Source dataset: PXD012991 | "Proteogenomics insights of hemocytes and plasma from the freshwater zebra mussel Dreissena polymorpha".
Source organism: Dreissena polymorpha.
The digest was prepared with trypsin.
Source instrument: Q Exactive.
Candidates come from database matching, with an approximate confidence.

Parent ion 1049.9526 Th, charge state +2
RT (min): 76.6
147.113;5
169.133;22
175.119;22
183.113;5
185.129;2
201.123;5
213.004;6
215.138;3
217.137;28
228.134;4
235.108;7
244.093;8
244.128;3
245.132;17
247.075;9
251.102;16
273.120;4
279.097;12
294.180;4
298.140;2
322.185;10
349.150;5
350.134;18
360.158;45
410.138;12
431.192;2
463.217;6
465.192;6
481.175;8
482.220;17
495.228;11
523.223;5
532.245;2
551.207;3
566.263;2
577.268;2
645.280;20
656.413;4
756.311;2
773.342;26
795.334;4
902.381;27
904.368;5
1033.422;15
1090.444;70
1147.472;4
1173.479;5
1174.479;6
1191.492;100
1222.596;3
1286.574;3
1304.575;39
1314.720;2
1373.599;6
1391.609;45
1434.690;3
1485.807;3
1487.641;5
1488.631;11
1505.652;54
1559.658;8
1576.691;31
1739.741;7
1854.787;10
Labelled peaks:
175.12 → y1
183.11 → internal-SL-H2O
201.12 → internal-SL
215.14 → internal-LT
217.14 → a2
235.11 → internal-YA
245.13 → b2
247.08 → internal-MD
251.10 → internal-DY-CO
273.12 → internal-ANS
279.10 → internal-DY
322.19 → y2
349.15 → internal-YAN
350.13 → internal-DYA
360.16 → b3
410.14 → internal-MDY
465.19 → y3-NH3
481.18 → internal-MDYA
482.22 → y3
495.23 → a4
523.22 → b4
645.28 → y4
756.31 → y5-NH3
773.34 → y5
795.33 → b7
902.38 → y6
1033.42 → y7
1090.44 → y8
1173.48 → y9-H2O
1174.48 → y9-H2O iso1
1191.49 → y9
1286.57 → y10-H2O
1304.58 → y10
1373.60 → y11-H2O
1391.61 → y11
1487.64 → y12-H2O
1488.63 → y12-NH3
1505.65 → y12
1559.66 → y13-NH3
1576.69 → y13
1739.74 → y14
1854.79 → y15
Proposed sequence: LMDYANSLTGMEQYC(+57.02)FR
Confidence: 99%
Alternative assignments: none close
Formula: C90H135N23O29S3 | Precursor error: -2.5 ppm | Cleavages seen: 15 of 16